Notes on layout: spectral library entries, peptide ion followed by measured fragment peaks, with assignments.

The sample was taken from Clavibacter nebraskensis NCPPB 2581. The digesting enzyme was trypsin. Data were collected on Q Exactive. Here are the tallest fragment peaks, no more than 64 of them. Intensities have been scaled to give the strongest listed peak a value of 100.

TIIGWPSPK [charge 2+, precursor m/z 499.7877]
70.066	2	imm. P
72.082	2	?
86.097	7	imm. L/I
101.071	2	?
102.445	1	?
110.071	2	?
156.409	3	?
171.194	3	?
173.601	3	?
187.144	41	a_2+
196.817	4	?
210.026	7	?
212.042	17	?
215.139	8	b_2+
224.126	5	?
226.460	5	?
233.080	5	?
244.166	9	y_2+
260.089	38	?
261.112	5	?
268.012	7	?
299.112	10	?
420.014	14	?
428.250	18	y_4+
671.348	31	y_6+
772.748	34	?
784.426	100	y_7+
963.001	44	?
Confidence: very high